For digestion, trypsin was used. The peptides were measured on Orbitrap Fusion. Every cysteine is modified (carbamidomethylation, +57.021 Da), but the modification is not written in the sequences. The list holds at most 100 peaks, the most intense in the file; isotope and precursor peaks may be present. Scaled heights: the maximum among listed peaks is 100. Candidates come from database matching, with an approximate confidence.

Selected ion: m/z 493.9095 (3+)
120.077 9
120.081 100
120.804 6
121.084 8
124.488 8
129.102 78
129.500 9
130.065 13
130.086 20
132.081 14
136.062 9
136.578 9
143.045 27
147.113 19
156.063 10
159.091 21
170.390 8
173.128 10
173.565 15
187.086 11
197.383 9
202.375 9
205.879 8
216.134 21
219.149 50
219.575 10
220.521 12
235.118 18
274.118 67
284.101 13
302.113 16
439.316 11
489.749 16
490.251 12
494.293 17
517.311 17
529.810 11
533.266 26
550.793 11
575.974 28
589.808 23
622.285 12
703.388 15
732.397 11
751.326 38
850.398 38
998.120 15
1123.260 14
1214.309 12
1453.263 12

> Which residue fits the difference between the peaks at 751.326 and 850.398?
The match is valine (V): gap 99.072, residue mass 99.068.

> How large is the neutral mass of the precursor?
Taking the proton mass 1.00728 off the m/z and then multiplying by 3 gives 1478.707 Da.

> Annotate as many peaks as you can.
147.113: y1, 622.285: y5, 751.326: y6, 850.398: y7, 489.749: y8²⁺, 533.266: y9²⁺, 589.808: y10²⁺, 302.113: b2, 129.102: y1-H2O, 130.086: y1-NH3, 216.134: y2-H2O, 284.101: b2-H2O, 274.118: a2, 159.091: immonium W, 490.251: y8²⁺ iso1

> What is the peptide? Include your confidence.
{"DWLSKVEEMQSK": 0.99}

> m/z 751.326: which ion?
m/z 751.326: y6, the last 6 residues (EEMQSK), charge 1+.

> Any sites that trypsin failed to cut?
1 skipped, after K5.